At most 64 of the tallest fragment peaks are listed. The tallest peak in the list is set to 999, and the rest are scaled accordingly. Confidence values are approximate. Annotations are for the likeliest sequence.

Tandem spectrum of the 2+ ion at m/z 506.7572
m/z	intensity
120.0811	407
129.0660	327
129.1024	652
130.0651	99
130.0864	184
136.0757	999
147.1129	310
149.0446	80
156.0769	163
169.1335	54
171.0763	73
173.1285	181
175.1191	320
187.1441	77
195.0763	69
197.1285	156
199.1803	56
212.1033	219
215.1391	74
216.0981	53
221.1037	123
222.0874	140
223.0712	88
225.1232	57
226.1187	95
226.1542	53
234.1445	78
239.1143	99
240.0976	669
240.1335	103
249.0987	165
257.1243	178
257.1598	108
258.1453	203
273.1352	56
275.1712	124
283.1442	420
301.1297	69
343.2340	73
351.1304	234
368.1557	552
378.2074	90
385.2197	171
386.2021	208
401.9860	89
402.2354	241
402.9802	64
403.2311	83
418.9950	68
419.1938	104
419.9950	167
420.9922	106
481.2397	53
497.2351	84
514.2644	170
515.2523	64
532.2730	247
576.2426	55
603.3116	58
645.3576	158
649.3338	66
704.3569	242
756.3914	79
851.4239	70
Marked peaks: {"147.1129": "y1 +K", "275.1712": "y2 +Q", "403.2311": "y3 +Q", "532.2730": "y4 +E", "645.3576": "y5 +L", "240.0976": "b2 +[Gln->pyro-Glu]-QQ", "368.1557": "b3 +Q", "481.2397": "b4 +L", "129.1024": "y1-H2O", "130.0864": "y1-NH3", "257.1598": "y2-H2O", "258.1453": "y2-NH3", "385.2197": "y3-H2O", "386.2021": "y3-NH3", "514.2644": "y4-H2O", "756.3914": "y6-NH3", "378.2074": "y6-H2O^2", "222.0874": "b2-H2O", "223.0712": "b2-NH3", "351.1304": "b3-NH3", "212.1033": "a2"}
Match: [Gln->pyro-Glu]-QQQLEQQK
Confidence: confident
Chemical formula: C42H69N13O16 | Precursor mass error: +1.3 ppm | Intensity explained: 43% | Bonds covered: 6 of 7 | Protein: Solute carrier family 22 member 6 (Slc22a6, Q8VC69) | Order not shown by the fragments: Q1-Q2

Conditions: Source organism: Mus musculus. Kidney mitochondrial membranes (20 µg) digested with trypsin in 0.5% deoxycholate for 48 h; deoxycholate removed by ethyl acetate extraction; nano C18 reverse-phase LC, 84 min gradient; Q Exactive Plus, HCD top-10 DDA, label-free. Sample details: material: kidney mitochondrial membranes; genotype: wild type; health: healthy; time: age 4-5 weeks. Cleavage enzyme: trypsin. The peptide ions were fragmented by HCD.